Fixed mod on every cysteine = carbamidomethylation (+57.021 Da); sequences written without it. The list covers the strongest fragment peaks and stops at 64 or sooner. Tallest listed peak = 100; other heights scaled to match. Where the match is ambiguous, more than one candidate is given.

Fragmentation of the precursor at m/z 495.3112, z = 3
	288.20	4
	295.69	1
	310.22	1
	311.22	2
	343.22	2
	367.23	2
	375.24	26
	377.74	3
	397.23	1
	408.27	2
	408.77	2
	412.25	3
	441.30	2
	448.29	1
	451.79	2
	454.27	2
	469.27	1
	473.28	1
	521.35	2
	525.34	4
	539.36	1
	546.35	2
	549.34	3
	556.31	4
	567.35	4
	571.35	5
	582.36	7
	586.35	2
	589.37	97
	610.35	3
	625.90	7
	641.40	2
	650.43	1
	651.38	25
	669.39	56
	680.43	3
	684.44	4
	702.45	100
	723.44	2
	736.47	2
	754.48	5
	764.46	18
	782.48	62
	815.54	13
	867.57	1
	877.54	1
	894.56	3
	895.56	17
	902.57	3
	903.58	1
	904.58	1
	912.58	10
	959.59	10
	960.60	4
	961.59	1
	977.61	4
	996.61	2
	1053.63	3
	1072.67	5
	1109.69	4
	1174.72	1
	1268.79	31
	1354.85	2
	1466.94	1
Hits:
1. SKPVLGSIIK[+86.0368]SLR (prob. 90%)
Backbone bonds with an ion: 9 of 12
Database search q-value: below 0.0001
Source protein: Phenylalanine-4-hydroxylase (Pah, P16331)
Protein positions: 87-99
Measured neutral mass: 1482.912 Da
Residues whose order the peaks leave open: S1-K2, P3-V4, L12-R13
Peak identities: 288.20 y2, 367.23 int(PVLG), 375.24 y3, 408.27 y6^2+, 412.25 b4, 448.29 b9^2+, 451.79 y7^2+, 454.27 int(PVLGS), 525.34 b5, 546.35 b10-H2O^2+, 567.35 int(PVLGSI), 571.35 y4-H2O, 582.36 b6, 589.37 y4, 625.90 y11-H2O^2+, 641.40 a7, 651.38 b7-H2O, 669.39 b7, 684.44 y5-H2O, 702.45 y5, 754.48 a8, 764.46 b8-H2O, 782.48 b8, 815.54 y6, 867.57 a9, 895.56 b9, 902.57 y7, 959.59 y8, 1072.67 y9, 1109.69 b10, 1268.79 y11

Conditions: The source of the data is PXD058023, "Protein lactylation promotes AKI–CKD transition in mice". Organism(s): Mus musculus. The sample: material: kidney. Proteins were proteolysed with trypsin. Tandem mass spectra were obtained on timsTOF Pro. Fragments with a clear isotope pattern were recalculated as singly charged ions.